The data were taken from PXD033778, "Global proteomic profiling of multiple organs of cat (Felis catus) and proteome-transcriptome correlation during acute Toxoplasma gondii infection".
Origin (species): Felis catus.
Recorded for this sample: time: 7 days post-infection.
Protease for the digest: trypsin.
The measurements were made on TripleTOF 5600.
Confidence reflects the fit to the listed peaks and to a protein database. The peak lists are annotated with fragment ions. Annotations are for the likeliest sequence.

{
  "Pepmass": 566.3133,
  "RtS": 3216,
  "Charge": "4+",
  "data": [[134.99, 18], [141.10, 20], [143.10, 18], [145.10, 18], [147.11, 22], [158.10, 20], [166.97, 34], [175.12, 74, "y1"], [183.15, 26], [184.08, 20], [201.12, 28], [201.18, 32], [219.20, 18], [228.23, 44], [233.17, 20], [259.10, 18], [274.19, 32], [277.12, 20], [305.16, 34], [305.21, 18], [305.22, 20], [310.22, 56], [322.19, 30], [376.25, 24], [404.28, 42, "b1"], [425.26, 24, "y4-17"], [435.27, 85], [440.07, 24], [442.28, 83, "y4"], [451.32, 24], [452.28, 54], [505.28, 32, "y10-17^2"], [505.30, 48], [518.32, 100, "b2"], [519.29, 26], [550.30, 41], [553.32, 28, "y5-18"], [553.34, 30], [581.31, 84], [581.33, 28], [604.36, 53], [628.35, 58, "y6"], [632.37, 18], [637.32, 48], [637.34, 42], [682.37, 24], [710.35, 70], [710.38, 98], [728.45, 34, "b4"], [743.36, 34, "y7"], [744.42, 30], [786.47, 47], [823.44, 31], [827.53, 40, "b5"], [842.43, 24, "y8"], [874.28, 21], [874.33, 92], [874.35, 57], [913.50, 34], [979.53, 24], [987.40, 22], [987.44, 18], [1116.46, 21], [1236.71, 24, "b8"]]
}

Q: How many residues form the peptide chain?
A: Residue count: 18.

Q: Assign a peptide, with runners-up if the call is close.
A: (itraq8)-VNPIVFFDIAVDGEPLGR
Confidence: secure, 99%

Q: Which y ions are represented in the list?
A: y1, y4, y6, y7 and y8.